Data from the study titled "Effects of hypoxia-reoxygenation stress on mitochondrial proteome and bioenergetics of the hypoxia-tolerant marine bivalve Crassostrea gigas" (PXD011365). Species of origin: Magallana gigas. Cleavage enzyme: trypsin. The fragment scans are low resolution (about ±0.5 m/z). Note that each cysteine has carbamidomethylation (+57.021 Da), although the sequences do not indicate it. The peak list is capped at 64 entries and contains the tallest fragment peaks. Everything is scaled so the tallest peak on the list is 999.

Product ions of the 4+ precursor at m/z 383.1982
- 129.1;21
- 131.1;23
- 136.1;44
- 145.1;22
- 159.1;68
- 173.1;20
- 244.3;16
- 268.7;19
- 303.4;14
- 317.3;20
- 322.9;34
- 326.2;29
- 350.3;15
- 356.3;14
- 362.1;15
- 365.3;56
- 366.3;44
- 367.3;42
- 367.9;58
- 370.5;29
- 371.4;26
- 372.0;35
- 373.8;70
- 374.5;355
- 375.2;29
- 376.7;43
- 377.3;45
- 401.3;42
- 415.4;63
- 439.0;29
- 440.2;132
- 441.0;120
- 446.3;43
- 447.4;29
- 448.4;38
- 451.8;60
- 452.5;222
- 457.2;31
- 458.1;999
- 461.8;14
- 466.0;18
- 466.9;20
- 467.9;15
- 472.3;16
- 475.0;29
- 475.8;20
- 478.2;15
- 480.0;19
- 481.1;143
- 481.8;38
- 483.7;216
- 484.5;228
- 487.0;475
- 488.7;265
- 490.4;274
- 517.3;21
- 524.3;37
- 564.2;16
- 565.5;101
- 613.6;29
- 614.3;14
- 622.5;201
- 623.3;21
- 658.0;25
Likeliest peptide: ASGANYSIHQEKPK
Match confidence: very strong, 99%
Molecular formula: C66H104N20O22 | Calculated monoisotopic mass: 1528.7634 Da | Mass error: +0.2 ppm | Share of listed intensity explained: 47% | Residues the ladder does not order: I8-K14
Peak labels:
* 440.2 = y7++
* 483.7 = y8++
* 565.5 = y9++
* 622.5 = y10++
* 658.0 = y11++
* 458.1 = y12+++
* 487.0 = y13+++
* 159.1 = b2
* 401.3 = b5
* 481.1 = y13-H2O+++
* 131.1 = a2
* 136.1 = Y immonium